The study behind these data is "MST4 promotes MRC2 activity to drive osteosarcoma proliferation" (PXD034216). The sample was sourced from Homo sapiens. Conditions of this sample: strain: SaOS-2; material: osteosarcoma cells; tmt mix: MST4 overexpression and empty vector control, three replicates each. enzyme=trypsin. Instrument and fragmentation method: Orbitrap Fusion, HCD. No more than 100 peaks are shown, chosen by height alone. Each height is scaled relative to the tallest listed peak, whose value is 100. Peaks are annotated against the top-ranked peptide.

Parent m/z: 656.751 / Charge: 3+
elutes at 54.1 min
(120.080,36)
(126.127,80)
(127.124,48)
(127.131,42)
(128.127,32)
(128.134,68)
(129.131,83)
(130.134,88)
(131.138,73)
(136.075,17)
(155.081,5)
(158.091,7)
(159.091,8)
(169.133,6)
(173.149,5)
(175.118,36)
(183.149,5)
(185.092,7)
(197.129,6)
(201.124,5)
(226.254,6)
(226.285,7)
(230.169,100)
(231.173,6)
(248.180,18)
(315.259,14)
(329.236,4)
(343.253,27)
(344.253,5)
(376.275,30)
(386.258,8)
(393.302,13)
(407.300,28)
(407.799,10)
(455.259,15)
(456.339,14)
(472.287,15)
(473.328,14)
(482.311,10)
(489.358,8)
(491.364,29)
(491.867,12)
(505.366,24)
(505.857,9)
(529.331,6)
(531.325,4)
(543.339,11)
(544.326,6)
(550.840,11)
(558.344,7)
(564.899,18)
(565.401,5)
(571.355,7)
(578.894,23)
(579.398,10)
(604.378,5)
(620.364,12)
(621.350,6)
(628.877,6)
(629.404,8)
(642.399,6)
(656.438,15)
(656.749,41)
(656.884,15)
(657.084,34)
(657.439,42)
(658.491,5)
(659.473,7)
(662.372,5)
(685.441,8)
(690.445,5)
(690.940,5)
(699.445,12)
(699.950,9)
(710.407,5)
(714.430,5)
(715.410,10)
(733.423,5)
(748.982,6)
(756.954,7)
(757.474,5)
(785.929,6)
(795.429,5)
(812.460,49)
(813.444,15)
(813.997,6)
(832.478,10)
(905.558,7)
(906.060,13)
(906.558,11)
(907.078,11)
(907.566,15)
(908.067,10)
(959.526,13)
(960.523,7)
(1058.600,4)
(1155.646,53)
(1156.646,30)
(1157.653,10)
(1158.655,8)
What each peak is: 230.169 cleaved tag | 130.134 tag reporter | 129.131 tag reporter | 126.127 tag reporter | 131.138 tag reporter | 128.134 tag reporter | 1155.646 y11 | 812.460 y8 | 127.124 tag reporter | 127.131 tag reporter | 656.749 prec+++ | 120.080 Imm-F | 175.118 y1 | 657.084 prec+++ M+1 | 128.127 tag reporter | 1156.646 y11 M+1 | 407.300 b3++ | 343.253 b1 | 505.366 b5++ | 578.894 b6++ | 455.259 y4-NH3 | 472.287 y4 | 456.339 b2 | 315.259 a1 | 959.526 y9 | 699.445 b9++ | 579.398 b6++ M+1 | 407.799 b3++ M+1 | 1157.653 y11 M+2 | 715.410 y7 | 699.950 b9++ M+1 | 1158.655 y11 M+3 | 960.523 y9 M+1 | 185.092 PS internal | 158.091 y1-NH3 | 756.954 y12++ | 571.355 y5 | 231.173 cleaved tag M+1 | 169.133 PV-CO internal | 748.982 b10++ | 197.129 PV internal | 690.940 b9-NH3++ | 344.253 b1 M+1 | 795.429 y8-NH3 | 690.445 b9-H2O++ | 201.124 SI internal | 155.081 PG internal | 1058.600 y10
Best candidate: (tmt)-LLK(tmt)PVFPGSVPSIR
ID confidence: very strong, 99%
Modifications: a TMT 6/10/11-plex tag on the N-terminus and a TMT 6/10/11-plex tag on K3
Monoisotopic mass: 1967.2337 Da
Intensity explained: 70%
Backbone bonds with an ion: 10 of 13
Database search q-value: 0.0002
Protein match: UDP-glucose:glycoprotein glucosyltransferase 2 (UGGT2, Q9NYU1)
Residues: 466-479
Protein's organism: Homo sapiens
Neutral mass: 1967.231 Da
Stretches of unproven order: G8-S9, P11-I13